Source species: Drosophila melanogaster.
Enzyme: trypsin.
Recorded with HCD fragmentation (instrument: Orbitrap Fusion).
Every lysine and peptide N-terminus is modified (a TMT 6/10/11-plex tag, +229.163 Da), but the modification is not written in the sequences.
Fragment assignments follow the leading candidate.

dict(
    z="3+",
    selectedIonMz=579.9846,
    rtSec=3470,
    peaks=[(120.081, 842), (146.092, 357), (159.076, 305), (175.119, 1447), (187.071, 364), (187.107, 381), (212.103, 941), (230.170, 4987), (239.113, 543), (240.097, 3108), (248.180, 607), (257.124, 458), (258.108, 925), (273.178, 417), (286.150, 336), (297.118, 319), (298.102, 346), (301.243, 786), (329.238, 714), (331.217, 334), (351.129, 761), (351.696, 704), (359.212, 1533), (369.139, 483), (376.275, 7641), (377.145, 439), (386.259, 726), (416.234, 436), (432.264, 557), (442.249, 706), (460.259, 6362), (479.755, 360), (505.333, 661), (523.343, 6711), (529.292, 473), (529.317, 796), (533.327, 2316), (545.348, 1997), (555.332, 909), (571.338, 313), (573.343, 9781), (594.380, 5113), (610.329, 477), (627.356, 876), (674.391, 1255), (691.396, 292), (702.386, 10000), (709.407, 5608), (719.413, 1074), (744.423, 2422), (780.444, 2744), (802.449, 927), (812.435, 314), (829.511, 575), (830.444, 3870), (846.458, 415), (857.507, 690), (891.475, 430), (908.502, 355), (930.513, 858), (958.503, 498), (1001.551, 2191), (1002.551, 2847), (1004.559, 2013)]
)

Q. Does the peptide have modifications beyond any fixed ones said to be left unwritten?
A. None to report.

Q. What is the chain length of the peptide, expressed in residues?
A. It has 11 residues.

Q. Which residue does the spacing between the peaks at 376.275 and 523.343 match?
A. Spacing 147.068 -> phenylalanine (F), residue mass 147.068.

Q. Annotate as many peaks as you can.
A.
376.275	y1 +K
523.343	y2 +F
594.380	y3 +A
709.407	y4 +D
780.444	y5 +A
908.502	y6 +Q
359.212	b1 +E
460.259	b2 +T
573.343	b3 +I
702.386	b4 +E
830.444	b5 +Q
958.503	b6 +Q
505.333	y2-H2O
691.396	y4-H2O
891.475	y6-NH3
442.249	b2-H2O
555.332	b3-H2O
812.435	b5-H2O
331.217	a1
432.264	a2
545.348	a3
674.391	a4
802.449	a5
930.513	a6
159.076	int. AD-CO
187.071	int. AD
240.097	int. EQ-H2O
257.124	int. QQ
258.108	int. EQ
120.081	imm F
230.170	intact tag

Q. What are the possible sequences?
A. ETIEQQADAFK (0.99)

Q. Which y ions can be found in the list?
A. y1, y2, y3, y4, y5 and y6.

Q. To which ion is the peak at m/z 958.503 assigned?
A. What appears at m/z 958.503 is b6, namely the first 6 residues (ETIEQQ), charge 1+.

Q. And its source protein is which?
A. Dynamin-like GTPase OPA1, mitochondrial (Opa1, A1Z9N0), residues 569 to 579 (shared; other genes: 1).

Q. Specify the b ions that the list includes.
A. b1, b2, b3, b4, b5 and b6.